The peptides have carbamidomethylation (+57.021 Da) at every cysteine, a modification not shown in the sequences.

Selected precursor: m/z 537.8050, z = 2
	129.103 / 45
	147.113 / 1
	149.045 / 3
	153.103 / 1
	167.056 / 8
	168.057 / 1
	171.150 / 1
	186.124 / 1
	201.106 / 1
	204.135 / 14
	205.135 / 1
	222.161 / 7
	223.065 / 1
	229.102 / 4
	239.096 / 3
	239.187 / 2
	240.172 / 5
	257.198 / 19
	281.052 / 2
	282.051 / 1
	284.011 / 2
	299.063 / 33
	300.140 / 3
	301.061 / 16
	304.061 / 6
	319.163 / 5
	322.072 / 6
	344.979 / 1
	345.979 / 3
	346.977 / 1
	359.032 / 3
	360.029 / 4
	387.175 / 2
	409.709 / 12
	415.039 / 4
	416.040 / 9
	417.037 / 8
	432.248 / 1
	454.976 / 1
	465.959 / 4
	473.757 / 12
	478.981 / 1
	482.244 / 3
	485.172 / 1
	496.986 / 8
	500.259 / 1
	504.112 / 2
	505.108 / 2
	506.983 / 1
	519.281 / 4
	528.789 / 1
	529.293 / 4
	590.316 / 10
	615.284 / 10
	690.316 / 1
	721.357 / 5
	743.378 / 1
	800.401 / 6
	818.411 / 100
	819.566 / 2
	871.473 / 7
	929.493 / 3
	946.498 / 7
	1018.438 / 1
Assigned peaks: y1 at 147.11; y2 at 204.14; y3 at 319.16; y4 at 432.25; y5 at 519.28; y6 at 590.32; y7 at 721.36; y8 at 818.41; y8(2+) at 409.71; y9 at 946.50; y9(2+) at 473.76; b2 at 257.20; b8 at 871.47; y1-H2O at 129.10; y2-H2O at 186.12; y8-H2O at 800.40; b2-H2O at 239.19; b2-NH3 at 240.17; prec-NH3(2+) at 529.29; int(PM-CO) at 201.11; int(PM) at 229.10; int(PMA) at 300.14; int(PMASL) at 500.26; int(PMASLD) at 615.28
What it could be: {"KKPMASLDGK": "confident, 99%"}
Mods: none
Theoretical neutral mass: 1073.5903 Da
Organism: Homo sapiens
Measured neutral mass: 1073.595 Da
Order taken from the database: none

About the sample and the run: The analysed material came from Homo sapiens. Cleavage enzyme: trypsin. For these spectra the fragmentation method was HCD.